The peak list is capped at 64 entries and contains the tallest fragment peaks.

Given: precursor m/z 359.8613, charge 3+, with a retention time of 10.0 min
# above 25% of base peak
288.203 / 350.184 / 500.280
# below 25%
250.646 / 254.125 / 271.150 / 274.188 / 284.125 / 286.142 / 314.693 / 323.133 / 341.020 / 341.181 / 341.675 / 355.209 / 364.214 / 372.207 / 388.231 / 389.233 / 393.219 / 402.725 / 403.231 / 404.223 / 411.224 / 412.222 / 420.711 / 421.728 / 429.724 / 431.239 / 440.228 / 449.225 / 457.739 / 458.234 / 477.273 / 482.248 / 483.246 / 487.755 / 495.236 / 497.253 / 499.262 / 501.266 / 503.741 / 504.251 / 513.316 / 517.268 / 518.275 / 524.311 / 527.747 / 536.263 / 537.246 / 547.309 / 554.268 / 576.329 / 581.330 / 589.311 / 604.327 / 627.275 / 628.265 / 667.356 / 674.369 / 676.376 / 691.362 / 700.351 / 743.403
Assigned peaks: b2-NH3+ at 254.125; b2+ at 271.150; y3-H2O+ at 393.219; y7++ at 404.223; y3+ at 411.224; b4+ at 497.253; y4+ at 524.311; b5-H2O+ at 536.263; b5-NH3+ at 537.246; b5+ at 554.268; y5+ at 581.330; b6+ at 667.356
Proposed sequence: NRPEGLYTK
Est. probability: 90%
Modifications: none; Monoisotopic mass: 1076.5615 Da; Share of listed intensity explained: 13%; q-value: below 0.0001; Protein match: Lipoyl synthase (lipA, Q1D4N0); Protein positions: 192-200; Species: Myxococcus xanthus; Neutral mass: 1076.562 Da; Order not shown by the fragments: N1-R2, P3-E4, Y7-K9

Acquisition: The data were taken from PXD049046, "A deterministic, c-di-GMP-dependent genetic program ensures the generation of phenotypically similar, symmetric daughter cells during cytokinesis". The biological material was derived from Myxococcus xanthus. Peptides were generated by digestion with trypsin. Mass spectrometer: Orbitrap Exploris 480. Fragmentation method: HCD.